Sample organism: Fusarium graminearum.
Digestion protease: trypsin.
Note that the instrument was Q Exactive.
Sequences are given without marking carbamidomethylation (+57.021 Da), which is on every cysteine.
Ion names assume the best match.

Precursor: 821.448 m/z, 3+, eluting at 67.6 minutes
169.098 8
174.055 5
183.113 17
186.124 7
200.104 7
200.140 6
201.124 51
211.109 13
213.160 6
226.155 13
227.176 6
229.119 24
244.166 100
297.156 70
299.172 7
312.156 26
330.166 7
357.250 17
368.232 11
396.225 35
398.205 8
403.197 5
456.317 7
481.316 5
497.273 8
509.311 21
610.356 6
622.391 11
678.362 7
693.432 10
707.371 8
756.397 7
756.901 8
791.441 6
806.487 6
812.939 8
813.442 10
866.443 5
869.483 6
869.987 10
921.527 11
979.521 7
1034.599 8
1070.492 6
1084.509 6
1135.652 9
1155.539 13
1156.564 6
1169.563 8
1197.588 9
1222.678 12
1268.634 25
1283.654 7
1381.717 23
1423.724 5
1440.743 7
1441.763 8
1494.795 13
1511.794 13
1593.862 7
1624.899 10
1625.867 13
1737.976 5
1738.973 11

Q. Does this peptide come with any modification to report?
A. Yes. Present: dioxidation on W11.

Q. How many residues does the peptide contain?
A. The peptide has 22 residues.

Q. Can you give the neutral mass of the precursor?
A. Multiplying (m/z − 1.00728) by 3 gives a neutral mass of 2461.322 Da.

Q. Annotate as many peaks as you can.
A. 244.17 y2+, 357.25 y3+, 456.32 y4+, 806.49 y7+, 921.53 y8+, 1034.60 y9+, 1135.65 y10+, 1222.68 y11+, 1440.74 y12+, 1511.79 y13+, 756.40 y13++, 812.94 y14++, 1737.98 y15+, 869.48 y15++, 229.12 b2+, 330.17 b3+, 226.16 y2-H2O+, 1423.72 y12-NH3+, 211.11 b2-H2O+, 312.16 b3-H2O+, 707.37 b7-H2O+, 201.12 a2+, 169.10 internal PA, 200.10 internal AQ, 213.16 internal VI, 227.18 internal IL, 297.16 internal PAQ, 299.17 internal AQV, 396.23 internal PAQV, 398.21 internal TPAQ, 403.20 internal LAW[Dioxidation], 509.31 internal PAQVI, 622.39 internal PAQVIL, 756.90 y13++ M+1, 813.44 y14++ M+1, 869.99 y15++ M+1

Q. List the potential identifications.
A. EVTPAQVILAW[Dioxidation]STLDNHVVIPK, fairly high